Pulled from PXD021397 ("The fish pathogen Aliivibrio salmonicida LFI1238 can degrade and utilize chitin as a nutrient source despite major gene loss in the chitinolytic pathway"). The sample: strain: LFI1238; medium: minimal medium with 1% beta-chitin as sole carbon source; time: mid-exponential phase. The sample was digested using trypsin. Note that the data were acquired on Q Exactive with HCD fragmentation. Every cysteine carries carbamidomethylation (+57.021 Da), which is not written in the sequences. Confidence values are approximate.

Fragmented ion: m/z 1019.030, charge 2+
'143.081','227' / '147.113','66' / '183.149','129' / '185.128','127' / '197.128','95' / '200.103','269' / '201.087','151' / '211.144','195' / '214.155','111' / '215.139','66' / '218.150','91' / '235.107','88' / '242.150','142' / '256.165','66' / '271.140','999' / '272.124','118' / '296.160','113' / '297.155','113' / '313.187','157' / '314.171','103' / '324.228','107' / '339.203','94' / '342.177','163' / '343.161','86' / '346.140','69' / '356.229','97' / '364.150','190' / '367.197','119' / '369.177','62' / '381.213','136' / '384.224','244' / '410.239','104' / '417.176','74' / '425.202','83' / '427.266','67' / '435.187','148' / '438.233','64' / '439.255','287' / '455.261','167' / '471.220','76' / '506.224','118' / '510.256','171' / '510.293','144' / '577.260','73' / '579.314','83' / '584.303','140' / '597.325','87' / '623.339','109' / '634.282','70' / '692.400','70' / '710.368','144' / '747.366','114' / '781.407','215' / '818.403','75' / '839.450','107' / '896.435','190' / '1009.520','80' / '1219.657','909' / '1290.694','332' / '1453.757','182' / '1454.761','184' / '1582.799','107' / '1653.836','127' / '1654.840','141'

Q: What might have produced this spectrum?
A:
#1 AAQIAEYAPLIDASIEYAK (prob. 0.99)

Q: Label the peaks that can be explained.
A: {"b3": 271.14, "y11": 1219.66, "y12": 1290.69, "internal PLID": 439.26, "internal AQ": 200.10, "b4": 384.22, "b2": 143.08, "y7": 781.41, "internal PL": 211.14, "internal AEY": 364.15, "y8": 896.44, "y13 13C": 1454.76, "y13": 1453.76, "y4": 510.26, "b5": 455.26, "internal AQI": 313.19, "internal AE": 201.09, "internal AEYA": 435.19, "y6": 710.37, "internal PLIDA": 510.29, "internal QI": 242.15, "y15 13C": 1654.84, "b6": 584.30, "y3": 381.21, "internal PL-CO": 183.15, "y15": 1653.84, "internal IA": 185.13, "b4-NH3": 367.20, "b7": 747.37, "internal IAE-H2O": 296.16, "internal QI-CO": 214.16, "y5": 623.34, "internal PLI": 324.23, "y14": 1582.80, "internal IAE": 314.17, "a4": 356.23, "y2": 218.15, "internal YA": 235.11, "internal PLIDAS": 597.33, "y9": 1009.52, "b8": 818.40, "internal AEY-H2O": 346.14, "a5": 427.27, "y1": 147.11, "b5-NH3": 438.23}

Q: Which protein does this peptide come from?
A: Transaldolase (tal, B6ERE2), residues 42 to 60.

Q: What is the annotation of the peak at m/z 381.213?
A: At m/z 381.213 the ion is y3, which denotes the last 3 residues (YAK), charge 1+.

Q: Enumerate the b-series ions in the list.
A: b2, b3, b4, b5, b6, b7 and b8.